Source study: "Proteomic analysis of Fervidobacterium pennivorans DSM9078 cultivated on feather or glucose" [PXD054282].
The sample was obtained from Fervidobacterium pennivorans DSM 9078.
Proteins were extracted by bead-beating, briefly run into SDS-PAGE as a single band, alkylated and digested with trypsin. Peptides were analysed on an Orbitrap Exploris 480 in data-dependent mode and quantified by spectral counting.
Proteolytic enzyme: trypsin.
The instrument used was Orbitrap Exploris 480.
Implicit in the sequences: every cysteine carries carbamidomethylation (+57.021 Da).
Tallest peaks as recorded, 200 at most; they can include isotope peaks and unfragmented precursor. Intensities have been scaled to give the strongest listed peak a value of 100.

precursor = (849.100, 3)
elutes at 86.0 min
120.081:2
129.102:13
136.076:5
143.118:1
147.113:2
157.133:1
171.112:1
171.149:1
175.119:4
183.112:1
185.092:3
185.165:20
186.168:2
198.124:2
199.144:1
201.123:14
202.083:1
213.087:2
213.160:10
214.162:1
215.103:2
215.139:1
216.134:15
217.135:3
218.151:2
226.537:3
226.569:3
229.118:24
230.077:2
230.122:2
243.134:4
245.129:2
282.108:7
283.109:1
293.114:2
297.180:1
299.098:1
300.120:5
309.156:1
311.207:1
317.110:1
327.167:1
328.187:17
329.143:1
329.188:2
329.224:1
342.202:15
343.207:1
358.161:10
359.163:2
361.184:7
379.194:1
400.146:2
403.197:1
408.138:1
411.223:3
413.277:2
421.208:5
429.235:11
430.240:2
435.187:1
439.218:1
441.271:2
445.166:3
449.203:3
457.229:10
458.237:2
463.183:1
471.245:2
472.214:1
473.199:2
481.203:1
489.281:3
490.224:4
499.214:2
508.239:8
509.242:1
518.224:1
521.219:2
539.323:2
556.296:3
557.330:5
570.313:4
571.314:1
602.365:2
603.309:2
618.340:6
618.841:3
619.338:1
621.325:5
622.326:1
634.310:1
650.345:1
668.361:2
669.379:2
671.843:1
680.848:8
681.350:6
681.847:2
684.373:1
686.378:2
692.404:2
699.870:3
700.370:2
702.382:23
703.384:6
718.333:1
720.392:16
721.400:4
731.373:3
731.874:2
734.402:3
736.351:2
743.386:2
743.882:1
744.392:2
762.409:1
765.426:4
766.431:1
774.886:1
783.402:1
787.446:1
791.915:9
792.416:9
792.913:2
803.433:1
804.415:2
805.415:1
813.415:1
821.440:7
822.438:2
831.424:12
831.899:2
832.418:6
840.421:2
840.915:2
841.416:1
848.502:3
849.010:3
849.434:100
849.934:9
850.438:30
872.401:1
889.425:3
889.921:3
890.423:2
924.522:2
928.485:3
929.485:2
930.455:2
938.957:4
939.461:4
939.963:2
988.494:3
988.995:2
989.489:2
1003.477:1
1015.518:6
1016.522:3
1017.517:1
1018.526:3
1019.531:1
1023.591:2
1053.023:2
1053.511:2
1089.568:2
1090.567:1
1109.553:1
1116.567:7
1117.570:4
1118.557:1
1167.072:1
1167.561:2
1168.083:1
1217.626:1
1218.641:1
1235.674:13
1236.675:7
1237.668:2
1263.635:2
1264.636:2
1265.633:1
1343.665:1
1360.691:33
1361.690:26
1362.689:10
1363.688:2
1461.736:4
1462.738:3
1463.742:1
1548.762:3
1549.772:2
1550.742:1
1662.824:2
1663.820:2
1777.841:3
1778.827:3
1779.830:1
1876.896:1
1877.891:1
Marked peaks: 175.12 y1 +R, 361.18 y3 +GE, 489.28 y4 +K, 602.37 y5 +L, 765.43 y6 +Y, 928.49 y7 +Y, 1015.52 y8 +S, 1116.57 y9 +T, 1263.64 y10 +F, 1360.69 y11 +P, 680.85 y11++, 1461.74 y12 +T, 731.37 y12++, 1548.76 y13 +S, 774.89 y13++, 1662.82 y14 +N, 1777.84 y15 +D, 889.43 y15++, 1876.90 y16 +V, 938.96 y16++, 988.49 y17++ +V, 1053.02 y18++ +E, 1109.55 y19++ +L, 1167.07 y20++ +D, 213.16 b2 +IV, 328.19 b3 +D, 441.27 b4 +L, 570.31 b5 +E, 669.38 b6 +V, 1343.67 y11-NH3, 671.84 y11-H2O++, 1264.64 b12-H2O, 185.17 a2, 413.28 a4, 299.10 internal-DNS-H2O, 317.11 internal-DNS, 329.14 internal-VDN, 342.20 internal-LEV, 358.16 internal-DLE, 457.23 internal-VDLE, 120.08 immonium F, 136.08 immonium Y, 186.17 a2 isotope, 214.16 b2 isotope, 329.19 b3 isotope, 343.21 internal-LEV isotope, 359.16 internal-DLE isotope, 571.31 b5 isotope, 681.35 y11++ isotope, 681.85 y11++ 2nd isotope, 731.87 y12++ isotope, 766.43 y6 isotope, 889.92 y15++ isotope, 890.42 y15++ 2nd isotope, 929.49 y7 isotope, 939.46 y16++ isotope, 939.96 y16++ 2nd isotope, 989.00 y17++ isotope, 989.49 y17++ 2nd isotope, 1016.52 y8 isotope, 1017.52 y8 2nd isotope, 1117.57 y9 isotope, 1265.63 b12-H2O isotope, 1361.69 y11 isotope, 1362.69 y11 2nd isotope, 1363.69 y11 3rd isotope, 1462.74 y12 isotope, 1463.74 y12 2nd isotope, 1549.77 y13 isotope, 1663.82 y14 isotope, 1877.89 y16 isotope
Candidate sequences:
- IVDLEVVDNSTPFTSYYLKGER | high, 99%
Calculated monoisotopic mass: 2544.2748 Da; Share of listed intensity explained: 36%; Cleavages seen: 19 of 21; Protein: Phosphoribosylformylglycinamidine synthase subunit PurQ (purQ, H9UD58); Residues: 114-135; Species: Fervidobacterium pennivorans; Observed mass: 2544.278 Da; Stretches of unproven order: I1-V2, G20-E21